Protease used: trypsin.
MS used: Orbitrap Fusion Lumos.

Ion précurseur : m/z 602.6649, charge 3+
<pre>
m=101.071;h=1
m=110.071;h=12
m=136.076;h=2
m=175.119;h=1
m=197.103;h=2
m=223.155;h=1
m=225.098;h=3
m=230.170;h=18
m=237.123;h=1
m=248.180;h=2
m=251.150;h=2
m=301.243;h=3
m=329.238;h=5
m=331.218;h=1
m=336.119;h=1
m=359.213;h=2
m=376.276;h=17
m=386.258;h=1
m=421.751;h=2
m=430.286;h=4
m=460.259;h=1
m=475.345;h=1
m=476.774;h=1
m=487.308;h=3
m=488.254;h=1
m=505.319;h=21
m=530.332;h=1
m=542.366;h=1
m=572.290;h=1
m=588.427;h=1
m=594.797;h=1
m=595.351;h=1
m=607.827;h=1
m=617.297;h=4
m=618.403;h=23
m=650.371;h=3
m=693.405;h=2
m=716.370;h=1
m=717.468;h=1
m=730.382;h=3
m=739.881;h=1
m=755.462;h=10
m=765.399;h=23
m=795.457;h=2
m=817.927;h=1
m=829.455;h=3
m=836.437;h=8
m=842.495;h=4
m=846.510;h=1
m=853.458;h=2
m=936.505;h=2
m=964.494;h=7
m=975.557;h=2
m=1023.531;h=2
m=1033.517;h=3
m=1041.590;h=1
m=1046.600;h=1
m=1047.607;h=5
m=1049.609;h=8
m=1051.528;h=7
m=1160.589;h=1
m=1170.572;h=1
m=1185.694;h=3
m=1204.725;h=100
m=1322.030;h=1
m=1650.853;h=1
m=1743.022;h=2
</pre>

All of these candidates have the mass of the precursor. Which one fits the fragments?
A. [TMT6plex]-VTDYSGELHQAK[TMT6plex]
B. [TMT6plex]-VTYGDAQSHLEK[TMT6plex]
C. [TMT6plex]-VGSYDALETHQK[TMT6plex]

[TMT6plex]-VTYGDAQSHLEK[TMT6plex], choice B. The b and y ion matches total 3 for A, 15 for B and 3 for C.

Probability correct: 99%
What each peak is: y3 = 618.403, b5 = 765.399, y2 = 505.319, cleaved tag = 230.170, y1 = 376.276, H immonium = 110.071, y4 = 755.462, b6 = 836.437, b8 = 1051.528, b7 = 964.494, b1 = 329.238, y5 = 842.495, b2 = 430.286, b8-H2O = 1033.517, b4 = 650.371, a1 = 301.243, internal SH = 225.098, y2-H2O = 487.308, internal SH-CO = 197.103, a8 = 1023.531, y5++ = 421.751, a7 = 936.505, internal HL = 251.150, Y immonium = 136.076, y7 = 1041.590, y6-H2O++ = 476.774, internal YGD = 336.119, internal HL-CO = 223.155, Q immonium = 101.071, b9-H2O = 1170.572, b9++ = 594.797